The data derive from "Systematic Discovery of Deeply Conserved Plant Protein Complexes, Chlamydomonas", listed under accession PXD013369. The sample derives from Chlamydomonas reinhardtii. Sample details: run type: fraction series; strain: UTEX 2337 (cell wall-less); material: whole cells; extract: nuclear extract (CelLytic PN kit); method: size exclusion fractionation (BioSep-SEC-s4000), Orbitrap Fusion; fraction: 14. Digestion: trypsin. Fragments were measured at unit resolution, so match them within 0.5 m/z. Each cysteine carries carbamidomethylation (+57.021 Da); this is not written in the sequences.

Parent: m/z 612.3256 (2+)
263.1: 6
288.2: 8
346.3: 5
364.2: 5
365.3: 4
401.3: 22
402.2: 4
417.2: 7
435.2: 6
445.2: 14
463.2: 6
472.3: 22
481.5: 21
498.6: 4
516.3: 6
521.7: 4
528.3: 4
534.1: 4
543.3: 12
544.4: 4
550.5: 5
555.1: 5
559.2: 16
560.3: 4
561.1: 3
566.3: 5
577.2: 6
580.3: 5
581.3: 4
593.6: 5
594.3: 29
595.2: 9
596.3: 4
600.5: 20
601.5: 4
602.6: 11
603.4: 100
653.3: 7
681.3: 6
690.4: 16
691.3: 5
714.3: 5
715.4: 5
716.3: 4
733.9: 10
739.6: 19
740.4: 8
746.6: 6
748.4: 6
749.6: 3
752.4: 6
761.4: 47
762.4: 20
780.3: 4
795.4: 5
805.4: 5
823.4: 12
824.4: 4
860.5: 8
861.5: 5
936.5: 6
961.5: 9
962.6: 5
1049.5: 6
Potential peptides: {"FDTVAM(+15.99)AALLR": "confident, 99%"}
Modifications: oxidation on M6
Formula: C54H90N14O16S
Precursor error: -1.1 ppm
Share of listed intensity explained: 63%
Protein's organism: Chlamydomonas reinhardtii
Order not shown by the fragments: F1-D2
Assignments:
| m/z | ion |
|---|---|
| 288.2 | y2 |
| 401.3 | y3 |
| 472.3 | y4 |
| 543.3 | y5 |
| 690.4 | y6 |
| 761.4 | y7 |
| 860.5 | y8 |
| 961.5 | y9 |
| 481.5 | y9^2 |
| 263.1 | b2 |
| 364.2 | b3 |
| 463.2 | b4 |
| 534.1 | b5 |
| 681.3 | b6 |
| 752.4 | b7 |
| 823.4 | b8 |
| 936.5 | b9 |
| 1049.5 | b10 |
| 445.2 | b4-H2O |
| 805.4 | b8-H2O |
| 435.2 | a4 |
| 653.3 | a6 |
| 795.4 | a8 |
| 603.4 | precursor-H2O^2 |
| 402.2 | y3 isotope |
| 544.4 | y5 isotope |
| 691.3 | y6 isotope |
| 762.4 | y7 isotope |
| 824.4 | b8 isotope |
| 861.5 | y8 isotope |
| 962.6 | y9 isotope |